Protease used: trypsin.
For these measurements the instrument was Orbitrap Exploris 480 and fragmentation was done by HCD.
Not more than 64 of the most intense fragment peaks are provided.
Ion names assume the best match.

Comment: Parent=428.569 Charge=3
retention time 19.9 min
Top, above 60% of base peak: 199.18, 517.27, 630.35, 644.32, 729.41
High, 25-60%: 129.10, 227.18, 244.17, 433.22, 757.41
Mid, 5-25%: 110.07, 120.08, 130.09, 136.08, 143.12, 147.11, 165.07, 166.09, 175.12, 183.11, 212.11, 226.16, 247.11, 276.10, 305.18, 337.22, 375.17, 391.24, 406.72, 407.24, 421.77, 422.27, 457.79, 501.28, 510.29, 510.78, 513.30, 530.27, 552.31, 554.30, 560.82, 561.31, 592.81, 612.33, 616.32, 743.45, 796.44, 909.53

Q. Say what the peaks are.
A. 147.11 y1, 244.17 y2, 391.24 y3, 554.30 y4, 796.44 y6, 909.53 y7, 592.81 y9^2, 247.11 b2, 375.17 b3, 129.10 y1-H2O, 130.09 y1-NH3, 226.16 y2-H2O, 510.78 y8-NH3^2, 560.82 y9-CH4SO^2, 183.11 b2-CH4SO, 407.24 precursor-CH4SO^3, 120.08 Imm-F, 136.08 Imm-Y

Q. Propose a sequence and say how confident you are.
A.
1) VM(ox)QLNKYFPK (firm)

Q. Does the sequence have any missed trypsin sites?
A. 1; cleavage was missed after K6.

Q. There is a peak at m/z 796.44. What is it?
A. That's y6 at m/z 796.44, in other words the last 6 residues (NKYFPK), charge 1+.